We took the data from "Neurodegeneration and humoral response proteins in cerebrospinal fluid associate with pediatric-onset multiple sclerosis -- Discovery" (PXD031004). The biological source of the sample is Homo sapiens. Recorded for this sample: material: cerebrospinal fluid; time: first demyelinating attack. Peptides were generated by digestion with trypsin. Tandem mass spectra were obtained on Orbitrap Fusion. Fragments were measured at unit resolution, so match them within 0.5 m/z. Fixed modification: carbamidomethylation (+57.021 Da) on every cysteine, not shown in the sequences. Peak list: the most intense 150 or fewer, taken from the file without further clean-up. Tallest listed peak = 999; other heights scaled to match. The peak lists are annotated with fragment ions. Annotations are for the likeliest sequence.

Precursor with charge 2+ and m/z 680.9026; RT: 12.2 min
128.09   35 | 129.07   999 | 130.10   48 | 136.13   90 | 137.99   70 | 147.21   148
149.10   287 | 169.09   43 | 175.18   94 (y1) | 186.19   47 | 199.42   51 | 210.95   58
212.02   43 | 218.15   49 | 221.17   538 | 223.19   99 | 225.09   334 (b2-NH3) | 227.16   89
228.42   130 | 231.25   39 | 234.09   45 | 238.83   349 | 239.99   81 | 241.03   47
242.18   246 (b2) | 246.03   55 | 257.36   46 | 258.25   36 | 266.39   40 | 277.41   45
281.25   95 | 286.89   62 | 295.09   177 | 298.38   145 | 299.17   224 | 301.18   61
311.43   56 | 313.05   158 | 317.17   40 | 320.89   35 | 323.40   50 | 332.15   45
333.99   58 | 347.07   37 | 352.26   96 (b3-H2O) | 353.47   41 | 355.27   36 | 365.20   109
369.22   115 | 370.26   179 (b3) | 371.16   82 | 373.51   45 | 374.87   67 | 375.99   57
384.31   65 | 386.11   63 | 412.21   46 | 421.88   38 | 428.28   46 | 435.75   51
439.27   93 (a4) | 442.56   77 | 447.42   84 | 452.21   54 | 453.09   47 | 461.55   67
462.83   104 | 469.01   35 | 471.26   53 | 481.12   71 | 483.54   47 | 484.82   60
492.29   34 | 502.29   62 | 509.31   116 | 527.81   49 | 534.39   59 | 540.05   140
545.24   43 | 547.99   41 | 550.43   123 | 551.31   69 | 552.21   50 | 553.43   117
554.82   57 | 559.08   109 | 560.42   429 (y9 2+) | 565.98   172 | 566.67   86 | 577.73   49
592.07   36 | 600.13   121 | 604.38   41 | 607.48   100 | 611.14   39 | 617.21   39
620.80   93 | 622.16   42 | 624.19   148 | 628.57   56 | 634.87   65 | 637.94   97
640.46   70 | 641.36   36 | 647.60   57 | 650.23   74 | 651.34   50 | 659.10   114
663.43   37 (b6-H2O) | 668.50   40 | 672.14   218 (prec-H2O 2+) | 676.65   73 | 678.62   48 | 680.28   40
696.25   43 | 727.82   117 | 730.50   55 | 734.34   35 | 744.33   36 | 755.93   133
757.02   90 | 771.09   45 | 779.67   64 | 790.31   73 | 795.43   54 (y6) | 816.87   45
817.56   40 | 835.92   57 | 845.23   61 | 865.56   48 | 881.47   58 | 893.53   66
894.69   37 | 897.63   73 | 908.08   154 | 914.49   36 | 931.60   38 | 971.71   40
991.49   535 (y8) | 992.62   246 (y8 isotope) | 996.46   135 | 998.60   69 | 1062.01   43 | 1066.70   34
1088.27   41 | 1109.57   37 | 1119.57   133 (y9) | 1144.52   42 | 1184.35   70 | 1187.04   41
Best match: LKKPVDFETKR, fairly high, 95%
Modifications: none
Mass error: +2.4 ppm
Intensity explained: 19%
Cleavages seen: 4 of 10
Protein match: Cadherin-11 (CDH11, P55287)
Location: 331-341
Protein's organism: Homo sapiens
Precursor neutral mass: 1359.791 Da